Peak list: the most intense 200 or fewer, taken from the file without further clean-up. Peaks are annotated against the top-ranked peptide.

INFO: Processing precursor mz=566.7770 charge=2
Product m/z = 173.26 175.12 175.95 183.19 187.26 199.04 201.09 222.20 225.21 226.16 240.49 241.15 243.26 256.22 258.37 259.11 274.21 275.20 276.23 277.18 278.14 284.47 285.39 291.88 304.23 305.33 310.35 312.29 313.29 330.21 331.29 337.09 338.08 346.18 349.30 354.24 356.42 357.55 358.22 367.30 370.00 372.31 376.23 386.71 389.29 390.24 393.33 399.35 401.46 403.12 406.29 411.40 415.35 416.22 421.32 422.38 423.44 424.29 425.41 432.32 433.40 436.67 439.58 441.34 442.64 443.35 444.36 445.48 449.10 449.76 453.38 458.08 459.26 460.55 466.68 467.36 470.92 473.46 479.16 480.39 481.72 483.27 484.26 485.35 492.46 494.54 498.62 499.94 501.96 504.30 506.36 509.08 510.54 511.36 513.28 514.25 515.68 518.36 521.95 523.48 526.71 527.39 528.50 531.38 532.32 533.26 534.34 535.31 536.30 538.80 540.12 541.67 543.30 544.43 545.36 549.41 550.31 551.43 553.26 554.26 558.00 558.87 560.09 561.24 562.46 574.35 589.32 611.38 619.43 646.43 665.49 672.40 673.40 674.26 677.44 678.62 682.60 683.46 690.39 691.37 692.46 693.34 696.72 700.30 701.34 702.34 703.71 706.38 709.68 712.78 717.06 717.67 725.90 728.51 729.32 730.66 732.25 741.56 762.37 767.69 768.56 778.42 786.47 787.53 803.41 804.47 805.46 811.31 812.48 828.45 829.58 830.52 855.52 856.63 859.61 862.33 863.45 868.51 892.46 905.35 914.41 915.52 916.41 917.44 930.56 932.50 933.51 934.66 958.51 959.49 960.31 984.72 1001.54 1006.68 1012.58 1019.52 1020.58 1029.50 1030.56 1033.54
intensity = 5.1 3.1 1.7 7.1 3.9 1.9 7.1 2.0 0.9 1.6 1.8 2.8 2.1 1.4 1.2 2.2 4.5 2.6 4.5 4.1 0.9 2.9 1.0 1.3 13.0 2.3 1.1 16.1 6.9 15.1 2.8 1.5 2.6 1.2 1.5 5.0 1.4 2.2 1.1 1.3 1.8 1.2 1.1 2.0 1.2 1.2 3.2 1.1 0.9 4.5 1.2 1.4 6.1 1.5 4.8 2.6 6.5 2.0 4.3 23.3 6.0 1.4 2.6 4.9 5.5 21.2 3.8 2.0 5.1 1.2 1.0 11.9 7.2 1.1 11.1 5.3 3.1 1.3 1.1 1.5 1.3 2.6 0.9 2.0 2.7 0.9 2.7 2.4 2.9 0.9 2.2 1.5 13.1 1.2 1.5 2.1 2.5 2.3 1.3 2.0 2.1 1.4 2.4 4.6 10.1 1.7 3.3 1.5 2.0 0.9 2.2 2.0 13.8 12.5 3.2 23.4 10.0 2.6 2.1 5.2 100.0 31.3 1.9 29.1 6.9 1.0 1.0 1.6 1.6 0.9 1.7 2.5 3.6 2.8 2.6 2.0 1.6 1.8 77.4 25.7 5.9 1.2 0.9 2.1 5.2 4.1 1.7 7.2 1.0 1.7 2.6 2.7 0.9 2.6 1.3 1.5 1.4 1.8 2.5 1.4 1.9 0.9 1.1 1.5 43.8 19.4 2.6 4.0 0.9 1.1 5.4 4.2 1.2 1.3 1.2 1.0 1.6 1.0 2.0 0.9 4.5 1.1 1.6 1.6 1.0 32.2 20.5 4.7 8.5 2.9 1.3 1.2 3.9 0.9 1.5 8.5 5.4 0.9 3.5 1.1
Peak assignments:
175.12  y1
304.23  y2
432.32  y3
561.24  y4
690.39  y5
803.41  y6
932.50  y7
466.68  y7++
1019.52  y8
510.54  y8++
330.21  b3
443.35  b4
701.34  b6
958.51  b8
543.30  y4-H2O
672.40  y5-H2O
1001.54  y8-H2O
183.19  b2-H2O
312.29  b3-H2O
173.26  a2
558.00  p-H2O++
433.40  y3 isotope
444.36  b4 isotope
691.37  y5 isotope
804.47  y6 isotope
933.51  y7 isotope
959.49  b8 isotope
1020.58  y8 isotope
Proposed peptide: LSELEEQER - 0.99
Molecular formula: C46H77N13O20
Monoisotopic mass: 1131.5408 Da
Precursor error: -1.2 ppm
Explained intensity: 53%
Bond coverage: 8 of 8
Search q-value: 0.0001
Order taken from the database: none

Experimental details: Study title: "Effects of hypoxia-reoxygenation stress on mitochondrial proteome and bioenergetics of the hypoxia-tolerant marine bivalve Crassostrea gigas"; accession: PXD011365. The sample was taken from Magallana gigas. The sample: material: gill mitochondria; extract: phosphoprotein-enriched mitochondrial proteins. Digest: trypsin. Fragment m/z values are accurate only to about 0.5.